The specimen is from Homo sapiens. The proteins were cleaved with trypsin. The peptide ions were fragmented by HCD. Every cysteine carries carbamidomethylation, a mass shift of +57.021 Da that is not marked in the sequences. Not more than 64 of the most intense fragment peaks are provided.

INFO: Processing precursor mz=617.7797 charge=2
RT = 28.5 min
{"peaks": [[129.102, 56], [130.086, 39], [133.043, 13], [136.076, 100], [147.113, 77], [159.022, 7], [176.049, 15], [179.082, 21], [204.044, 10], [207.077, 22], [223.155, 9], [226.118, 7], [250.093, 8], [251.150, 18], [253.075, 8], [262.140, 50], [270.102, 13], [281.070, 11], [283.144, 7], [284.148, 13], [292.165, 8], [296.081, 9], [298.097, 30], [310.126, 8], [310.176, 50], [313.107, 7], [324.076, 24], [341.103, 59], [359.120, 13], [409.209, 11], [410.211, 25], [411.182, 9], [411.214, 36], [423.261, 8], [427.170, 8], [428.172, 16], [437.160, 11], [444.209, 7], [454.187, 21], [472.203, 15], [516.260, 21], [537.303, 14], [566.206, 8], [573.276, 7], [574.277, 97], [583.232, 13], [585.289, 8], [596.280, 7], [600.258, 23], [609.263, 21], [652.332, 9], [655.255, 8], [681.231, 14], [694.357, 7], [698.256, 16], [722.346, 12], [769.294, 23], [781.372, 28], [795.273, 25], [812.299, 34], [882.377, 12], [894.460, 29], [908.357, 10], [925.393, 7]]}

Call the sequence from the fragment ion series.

Precursor m/z 617.7797 at 2+ works out to 1233.545 Da neutral mass.

Starting from water plus a proton (19.018), the y series reads from the C-terminus:
y1 147.113: +128.095 = K
y2 310.176: +163.063 = Y
y3 423.261: +113.085 = L/I
y4 537.303: +114.042 = N
y5 652.332: +115.029 = D
y6 781.372: +129.040 = E
y7 894.460: +113.088 = L/I
Last y ion to MH+: 340.09 = a stretch of undetermined residues

b ladder from the N-terminus, baseline proton = 1.007:
b1 204.044: +203.037 = C(+57.02) with the terminal +43.01
b2 341.103: +137.059 = H
b3 454.187: +113.084 = L/I
b4 583.232: +129.045 = E
b5 698.256: +115.024 = D
b6 812.299: +114.043 = N
b7 925.393: +113.094 = L/I
The last b ion falls 291.15 short of MH+ minus water, which corresponds to a gap, perhaps K + Y

Peptide: [+43.0058]-CHLEDNLYK | calculated mass: 1233.545 Da. The steps do not tell L from I, so the letters chosen there are not shown by the ladders.

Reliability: 99%
Ion assignments:
ion	m/z
imm Y	136.076
y1	147.113
b2	341.103
y1-H2O	129.102
y2	310.176
y1-NH3	130.086
b6	812.299
y7	894.460
y6	781.372
b6-NH3	795.273
b3	454.187
y8²⁺	516.260
prec-NH3²⁺	609.263
int. HL	251.150
b5	698.256
a1	176.049
int. LEDN	472.203
y4	537.303
int. EDN	359.120
b4	583.232
imm C(cam)	133.043
b7-NH3	908.357
b1	204.044
y5	652.332
int. HL-CO	223.155
y2-H2O	292.165
y3	423.261
b7	925.393
a2	313.107